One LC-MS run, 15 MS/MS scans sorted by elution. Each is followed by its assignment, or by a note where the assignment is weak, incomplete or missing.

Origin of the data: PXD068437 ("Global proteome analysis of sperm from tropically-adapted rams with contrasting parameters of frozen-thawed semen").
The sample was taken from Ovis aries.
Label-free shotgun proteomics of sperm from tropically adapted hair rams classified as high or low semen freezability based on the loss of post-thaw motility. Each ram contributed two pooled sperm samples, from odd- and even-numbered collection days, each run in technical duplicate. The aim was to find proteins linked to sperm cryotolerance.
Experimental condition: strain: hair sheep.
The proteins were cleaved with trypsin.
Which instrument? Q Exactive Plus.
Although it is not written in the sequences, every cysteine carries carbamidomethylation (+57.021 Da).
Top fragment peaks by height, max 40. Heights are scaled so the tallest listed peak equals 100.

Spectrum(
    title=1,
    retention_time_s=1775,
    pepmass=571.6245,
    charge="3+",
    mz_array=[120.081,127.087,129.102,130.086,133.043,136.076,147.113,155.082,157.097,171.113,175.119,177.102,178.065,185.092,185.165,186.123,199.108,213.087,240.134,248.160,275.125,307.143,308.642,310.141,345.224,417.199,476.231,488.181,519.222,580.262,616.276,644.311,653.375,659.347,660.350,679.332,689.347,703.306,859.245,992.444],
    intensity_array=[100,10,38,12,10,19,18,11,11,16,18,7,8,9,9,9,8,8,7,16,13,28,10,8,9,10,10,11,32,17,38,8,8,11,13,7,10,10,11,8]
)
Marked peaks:
ion	m/z
y1	147.113
y2	248.160
b2	199.108
y1-H2O	129.102
y1-NH3	130.086
a2	171.113
Imm-Y	136.076
Likeliest peptide: TPGPAAYHQTDVQVTK (toss-up, 60%)

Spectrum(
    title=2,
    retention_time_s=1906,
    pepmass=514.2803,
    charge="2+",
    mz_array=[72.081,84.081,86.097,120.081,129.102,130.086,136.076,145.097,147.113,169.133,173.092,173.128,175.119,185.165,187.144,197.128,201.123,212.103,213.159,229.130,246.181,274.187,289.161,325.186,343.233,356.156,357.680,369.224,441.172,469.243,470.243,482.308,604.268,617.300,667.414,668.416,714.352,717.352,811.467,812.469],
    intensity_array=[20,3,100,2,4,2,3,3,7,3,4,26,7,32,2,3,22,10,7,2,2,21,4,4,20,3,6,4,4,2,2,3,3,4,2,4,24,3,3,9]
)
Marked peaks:
ion	m/z
y1	175.119
y2	274.187
y5	617.300
y6	714.352
y6^2+	357.680
b2	201.123
a2	173.128
internal PN	212.103
internal IPN	325.186
internal PNND	441.172
Imm-V	72.081
Imm-L/I	86.097
Likeliest peptide: SLIPNNDVR (near certain, 99%)
Chemical formula: C43H74N14O15; Precursor error: +0.2 ppm; Share of listed intensity explained: 64%

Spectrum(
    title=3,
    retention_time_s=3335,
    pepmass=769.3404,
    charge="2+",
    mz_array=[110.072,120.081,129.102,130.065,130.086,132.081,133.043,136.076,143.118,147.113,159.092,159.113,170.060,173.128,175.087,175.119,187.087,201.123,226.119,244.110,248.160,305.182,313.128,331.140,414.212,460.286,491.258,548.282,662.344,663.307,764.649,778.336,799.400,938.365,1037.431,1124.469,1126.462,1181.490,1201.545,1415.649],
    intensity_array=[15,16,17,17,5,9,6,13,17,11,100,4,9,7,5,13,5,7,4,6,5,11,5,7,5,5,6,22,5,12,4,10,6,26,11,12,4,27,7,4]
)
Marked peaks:
ion	m/z
y1	147.113
y2	248.160
y3	305.182
y4	491.258
y5	548.282
y6	663.307
y7	778.336
y8	938.365
y9	1037.431
y10	1124.469
y11	1181.490
b4	414.212
y1-H2O	129.102
y1-NH3	130.086
a2	143.118
internal WG	244.110
internal WGS-H2O	313.128
internal WGS	331.140
Imm-C(cam)	133.043
Imm-W	159.092
Likeliest peptide: GIWGSVCDDGWGTK (near certain, 99%)
Chemical formula: C67H96N18O22S; Precursor error: -0.3 ppm; Share of listed intensity explained: 67%

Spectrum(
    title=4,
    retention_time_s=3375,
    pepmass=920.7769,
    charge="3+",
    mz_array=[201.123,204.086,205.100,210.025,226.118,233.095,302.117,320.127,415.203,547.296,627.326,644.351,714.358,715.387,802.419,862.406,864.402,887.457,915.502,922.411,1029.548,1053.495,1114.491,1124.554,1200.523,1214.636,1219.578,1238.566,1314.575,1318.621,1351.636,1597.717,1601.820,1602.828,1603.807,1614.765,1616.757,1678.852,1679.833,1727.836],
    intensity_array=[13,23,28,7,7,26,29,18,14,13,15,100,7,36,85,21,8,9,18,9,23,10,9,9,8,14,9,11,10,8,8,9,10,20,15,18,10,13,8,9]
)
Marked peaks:
ion	m/z
y4	547.296
y5	644.351
y6	715.387
y7	802.419
y8	915.502
y9	1029.548
y11	1214.636
y15	1614.765
y16	1727.836
b2	233.095
b3	320.127
y5-NH3	627.326
y15-NH3	1597.717
b3-H2O	302.117
b4-H2O	415.203
a2	205.100
internal SI	201.123
internal PQ	226.118
Likeliest peptide: TMSIVSYNHLGNNDGQNLSAPPQFR (very likely, 90%)
Chemical formula: C118H182N36O39S; Precursor error: +0.1 ppm; Share of listed intensity explained: 66%; Species: Ovis aries

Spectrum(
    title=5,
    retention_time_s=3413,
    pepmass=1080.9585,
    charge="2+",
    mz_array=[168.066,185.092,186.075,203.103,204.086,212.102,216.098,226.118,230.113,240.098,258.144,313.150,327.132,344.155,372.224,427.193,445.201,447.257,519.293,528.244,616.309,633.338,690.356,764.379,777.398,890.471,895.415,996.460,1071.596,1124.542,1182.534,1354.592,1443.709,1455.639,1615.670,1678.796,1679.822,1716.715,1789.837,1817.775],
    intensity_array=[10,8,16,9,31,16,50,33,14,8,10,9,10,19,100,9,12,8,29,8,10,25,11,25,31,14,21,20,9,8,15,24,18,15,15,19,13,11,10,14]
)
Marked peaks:
ion	m/z
y3	372.224
y4	519.293
y5	633.338
y6	764.379
y7	895.415
y8	996.460
y9	1182.534
y11	1354.592
y12	1455.639
y13	1615.670
y14	1716.715
y15	1817.775
b2	216.098
b3	344.155
b4	445.201
y2-NH3	258.144
y5-NH3	616.309
b3-NH3	327.132
b4-H2O	427.193
b5-H2O	528.244
internal TT-H2O	185.092
internal TT	203.103
internal QT-H2O	212.102
internal PQ	226.118
internal QT	230.113
Likeliest peptide: SQQTTCTGDWTMMNFPQK (near certain, 99%)
Chemical formula: C90H137N25O31S3; Precursor error: -2.3 ppm; Share of listed intensity explained: 71%; Species: Ovis aries

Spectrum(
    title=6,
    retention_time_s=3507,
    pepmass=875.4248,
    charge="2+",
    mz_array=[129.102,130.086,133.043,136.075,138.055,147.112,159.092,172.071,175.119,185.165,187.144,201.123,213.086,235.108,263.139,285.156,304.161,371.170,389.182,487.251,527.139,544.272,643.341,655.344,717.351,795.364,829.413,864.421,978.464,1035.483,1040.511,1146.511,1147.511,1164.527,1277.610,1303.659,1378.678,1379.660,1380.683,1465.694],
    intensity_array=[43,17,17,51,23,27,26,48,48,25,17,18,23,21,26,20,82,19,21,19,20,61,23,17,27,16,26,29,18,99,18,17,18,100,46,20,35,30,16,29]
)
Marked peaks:
ion	m/z
y1	175.119
y2	304.161
y6	717.351
y7	864.421
y8	978.464
y9	1035.483
y10	1164.527
y11	1277.610
y13	1465.694
b2	172.071
b3	285.156
y10-H2O	1146.511
internal LS	201.123
y10-H2O 13C	1147.511
Likeliest peptide: GNLSTIEGNFANIDER (near certain, 99%)
Chemical formula: C73H116N22O28; Precursor error: +1.2 ppm; Share of listed intensity explained: 48%

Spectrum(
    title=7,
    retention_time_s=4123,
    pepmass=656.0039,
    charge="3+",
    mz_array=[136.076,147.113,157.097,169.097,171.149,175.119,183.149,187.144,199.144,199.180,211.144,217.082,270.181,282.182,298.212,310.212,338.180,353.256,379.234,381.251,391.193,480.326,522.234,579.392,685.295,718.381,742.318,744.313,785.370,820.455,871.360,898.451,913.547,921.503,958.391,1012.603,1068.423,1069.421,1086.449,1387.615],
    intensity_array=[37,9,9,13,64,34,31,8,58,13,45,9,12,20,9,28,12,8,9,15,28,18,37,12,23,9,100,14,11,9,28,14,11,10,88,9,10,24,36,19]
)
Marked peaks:
ion	m/z
y1	175.119
y3	391.193
y4	522.234
y5	685.295
y6	742.318
y7	871.360
y8	958.391
y9	1086.449
y12	1387.615
b2	199.144
b3	270.181
b6	579.392
y9-NH3	1069.421
a2	171.149
internal AP	169.097
internal PL-CO	183.149
internal PL	211.144
internal SE	217.082
internal APL	282.182
internal PLV	310.212
internal VAPL	381.251
Imm-Y	136.076
Likeliest peptide: VVAPLVSTLQSEGYMSER (near certain, 99%)
Chemical formula: C85H140N22O29S; Precursor error: +1.1 ppm; Share of listed intensity explained: 80%; Species: Ovis aries

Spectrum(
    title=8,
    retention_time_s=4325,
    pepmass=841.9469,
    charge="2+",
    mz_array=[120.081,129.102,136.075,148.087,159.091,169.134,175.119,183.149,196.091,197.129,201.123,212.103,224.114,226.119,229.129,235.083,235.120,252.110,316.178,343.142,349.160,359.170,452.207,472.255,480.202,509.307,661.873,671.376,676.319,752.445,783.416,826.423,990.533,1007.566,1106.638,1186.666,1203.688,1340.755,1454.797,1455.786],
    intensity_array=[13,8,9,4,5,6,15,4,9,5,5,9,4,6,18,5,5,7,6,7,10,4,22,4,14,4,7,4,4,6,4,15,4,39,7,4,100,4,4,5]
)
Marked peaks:
ion	m/z
y1	175.119
y8	1007.566
y9	1106.638
y10	1203.688
y11	1340.755
y12	1454.797
b3	343.142
b4	480.202
b6	676.319
y8-NH3	990.533
y10-NH3	1186.666
y11-H2O^2+	661.873
a4	452.207
internal PV-CO	169.134
internal PV	197.129
internal PN	212.103
internal NH-CO	224.114
internal HP	235.120
internal NH	252.110
internal PNH	349.160
internal PNF	359.170
internal PNFL	472.255
Imm-F	120.081
Likeliest peptide: MPNHPVPNFLLTFR (very likely, 90%)
Chemical formula: C79H119N21O18S; Precursor error: +1.8 ppm; Share of listed intensity explained: 72%; Species: Ovis aries

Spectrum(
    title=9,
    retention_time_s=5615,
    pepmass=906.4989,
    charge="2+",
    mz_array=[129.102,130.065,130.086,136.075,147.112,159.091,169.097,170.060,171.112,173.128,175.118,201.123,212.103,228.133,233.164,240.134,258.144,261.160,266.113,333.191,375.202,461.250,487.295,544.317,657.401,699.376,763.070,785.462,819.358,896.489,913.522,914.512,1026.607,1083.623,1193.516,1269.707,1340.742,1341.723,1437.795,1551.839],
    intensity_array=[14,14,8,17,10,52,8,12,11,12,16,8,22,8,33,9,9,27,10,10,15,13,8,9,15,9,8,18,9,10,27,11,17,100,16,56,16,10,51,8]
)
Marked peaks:
ion	m/z
y1	175.118
y4	544.317
y5	657.401
y6	785.462
y7	913.522
y8	1026.607
y9	1083.623
y10	1269.707
y11	1340.742
y12	1437.795
y13	1551.839
b2	261.160
b3	375.202
y7-NH3	896.489
a2	233.164
internal PA	169.097
internal GL	171.112
internal NP	212.103
internal LN	228.133
Imm-W	159.091
Likeliest peptide: FLNPAWGLQQLQQLR (near certain, 99%)
Chemical formula: C84H130N24O21; Precursor error: -0.5 ppm; Share of listed intensity explained: 70%

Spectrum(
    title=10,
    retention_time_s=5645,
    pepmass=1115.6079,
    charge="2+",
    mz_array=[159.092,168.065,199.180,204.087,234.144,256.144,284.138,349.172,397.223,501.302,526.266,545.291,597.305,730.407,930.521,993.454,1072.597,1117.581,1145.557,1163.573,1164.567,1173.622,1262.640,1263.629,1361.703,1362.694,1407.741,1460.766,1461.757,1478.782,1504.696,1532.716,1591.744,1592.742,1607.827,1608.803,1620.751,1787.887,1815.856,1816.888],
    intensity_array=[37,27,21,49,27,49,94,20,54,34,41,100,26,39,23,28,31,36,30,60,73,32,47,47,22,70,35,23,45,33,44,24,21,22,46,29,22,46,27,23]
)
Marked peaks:
ion	m/z
y2	234.144
y3	349.172
y5	545.291
y7	730.407
y9	930.521
y11	1072.597
y14	1407.741
y15	1478.782
y16	1607.827
y15-H2O	1460.766
y15-NH3	1461.757
a2	199.180
internal LPW	397.223
internal PWLE	526.266
internal PWLEA	597.305
Imm-W	159.092
Likeliest peptide: LLPWLEASFTAASLGKPVDSK (very likely, 90%)
Chemical formula: C104H164N24O30; Precursor error: -1.5 ppm; Share of listed intensity explained: 39%

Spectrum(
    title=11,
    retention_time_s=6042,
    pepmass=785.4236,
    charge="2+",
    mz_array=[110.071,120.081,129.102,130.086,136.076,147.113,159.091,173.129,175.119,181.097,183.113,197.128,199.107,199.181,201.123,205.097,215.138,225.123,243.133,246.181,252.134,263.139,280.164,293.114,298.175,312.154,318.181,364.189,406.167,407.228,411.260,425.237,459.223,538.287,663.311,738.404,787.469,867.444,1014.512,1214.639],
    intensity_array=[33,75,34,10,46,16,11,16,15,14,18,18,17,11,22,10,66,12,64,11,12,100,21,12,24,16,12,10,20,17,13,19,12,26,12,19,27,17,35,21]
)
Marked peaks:
ion	m/z
y1	147.113
y2	246.181
y4	538.287
y6	738.404
y7	867.444
y8	1014.512
y10	1214.639
b2	243.133
y1-H2O	129.102
y1-NH3	130.086
b2-H2O	225.123
b4-H2O	425.237
a2	215.138
internal IS-CO	173.129
internal IS-H2O	183.113
internal IS	201.123
internal YE	293.114
internal SIY	364.189
Imm-F	120.081
Imm-Y	136.076
Likeliest peptide: ELISIFESIYEVK (near certain, 99%)
Chemical formula: C74H116N14O23; Precursor error: -0.7 ppm; Share of listed intensity explained: 57%

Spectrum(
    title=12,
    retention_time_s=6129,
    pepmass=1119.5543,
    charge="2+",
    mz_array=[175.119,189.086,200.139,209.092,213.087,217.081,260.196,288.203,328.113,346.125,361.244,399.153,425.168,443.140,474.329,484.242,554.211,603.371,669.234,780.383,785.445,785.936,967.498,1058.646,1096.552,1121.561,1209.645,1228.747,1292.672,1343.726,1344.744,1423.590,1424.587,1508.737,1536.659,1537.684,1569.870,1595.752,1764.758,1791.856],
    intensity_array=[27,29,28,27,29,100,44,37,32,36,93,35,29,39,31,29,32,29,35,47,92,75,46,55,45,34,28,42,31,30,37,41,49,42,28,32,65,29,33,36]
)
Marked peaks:
ion	m/z
y2	260.196
y3	361.244
y4	474.329
y5	603.371
y9	1058.646
y11	1228.747
y14	1569.870
y14^2+	785.445
b2	209.092
b4	425.168
b5	554.211
b6	669.234
b13	1423.590
b14	1536.659
b16	1764.758
internal SE-CO	189.086
internal DP	213.087
internal SE	217.081
internal DPD	328.113
internal SEE	346.125
internal PDEG	399.153
b13 13C	1424.587
Likeliest peptide: (pyro)-QPSEEDPDEGIKDLVEITLK (near certain, 99%)
Chemical formula: C97H156N22O38; Precursor error: -0.5 ppm; Share of listed intensity explained: 60%

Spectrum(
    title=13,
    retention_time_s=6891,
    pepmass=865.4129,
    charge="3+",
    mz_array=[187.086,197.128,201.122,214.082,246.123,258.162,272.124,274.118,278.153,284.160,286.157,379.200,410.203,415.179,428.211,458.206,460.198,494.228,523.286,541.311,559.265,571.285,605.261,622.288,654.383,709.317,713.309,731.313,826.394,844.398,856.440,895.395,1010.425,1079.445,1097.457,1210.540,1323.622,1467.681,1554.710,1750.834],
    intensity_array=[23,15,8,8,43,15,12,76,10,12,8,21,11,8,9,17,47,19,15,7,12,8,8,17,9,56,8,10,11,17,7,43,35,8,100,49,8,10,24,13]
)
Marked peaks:
ion	m/z
y2	278.153
y3	379.200
y4	494.228
y5	622.288
y6	709.317
y7	895.395
y8	1010.425
y9	1097.457
y10	1210.540
y11	1323.622
y13	1467.681
y14	1554.710
y16	1750.834
b2	274.118
b3	460.198
b4	559.265
b6	731.313
b7	844.398
y5-NH3	605.261
y9-H2O	1079.445
b6-H2O	713.309
b7-H2O	826.394
a2	246.123
internal PV	197.128
internal SL	201.122
internal WV-CO	258.162
internal VGD	272.124
internal PVS	284.160
internal WV	286.157
internal PVSGS	428.211
internal WVGD	458.206
Likeliest peptide: SWWVGDIPVSGSLLSDWSQDTMK (near certain, 99%)
Chemical formula: C117H172N28O37S; Precursor error: +0.4 ppm; Share of listed intensity explained: 89%

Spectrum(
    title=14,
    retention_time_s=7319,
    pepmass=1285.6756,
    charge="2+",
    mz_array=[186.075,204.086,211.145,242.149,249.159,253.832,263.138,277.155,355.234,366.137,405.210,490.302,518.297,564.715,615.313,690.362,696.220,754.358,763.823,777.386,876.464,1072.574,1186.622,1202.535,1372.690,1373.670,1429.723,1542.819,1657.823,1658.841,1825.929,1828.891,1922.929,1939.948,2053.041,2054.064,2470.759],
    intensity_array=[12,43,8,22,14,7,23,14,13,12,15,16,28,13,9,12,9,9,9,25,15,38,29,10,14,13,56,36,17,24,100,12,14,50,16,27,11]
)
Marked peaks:
ion	m/z
y5	690.362
y6	777.386
y7	876.464
y9	1072.574
y10	1186.622
y11	1372.690
y12	1429.723
y13	1542.819
y14	1657.823
y16	1825.929
y17	1939.948
y18	2053.041
b3	242.149
b4	355.234
b5	518.297
y17-NH3	1922.929
a5	490.302
internal LY-CO	249.159
internal LY	277.155
Likeliest peptide: AGILYINPADLGWNPVVSSWIER (near certain, 99%)
Chemical formula: C120H180N30O33; Precursor error: +1.5 ppm; Share of listed intensity explained: 66%

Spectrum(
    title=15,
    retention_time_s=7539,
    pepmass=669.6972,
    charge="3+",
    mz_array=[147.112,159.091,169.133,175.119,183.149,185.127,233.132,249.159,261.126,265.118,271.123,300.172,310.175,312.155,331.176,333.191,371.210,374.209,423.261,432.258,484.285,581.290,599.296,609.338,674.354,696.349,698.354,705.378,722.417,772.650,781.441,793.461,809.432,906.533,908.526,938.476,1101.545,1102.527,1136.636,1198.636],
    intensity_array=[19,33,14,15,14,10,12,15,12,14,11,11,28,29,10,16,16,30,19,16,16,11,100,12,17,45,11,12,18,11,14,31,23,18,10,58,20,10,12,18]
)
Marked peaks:
ion	m/z
y1	147.112
y2	310.175
y3	423.261
y4	609.338
y5	722.417
y6	793.461
b5	599.296
b6	696.349
b7	809.432
b8	938.476
b9	1101.545
b2-NH3	271.123
b5-H2O	581.290
a7	781.441
internal LA	185.127
internal LW	300.172
internal PVD	312.155
internal ALW	371.210
Imm-W	159.091
Likeliest peptide: MRPVDPIEYLALWIYK (near certain, 99%)
Chemical formula: C97H147N21O23S; Precursor error: -0.1 ppm; Share of listed intensity explained: 63%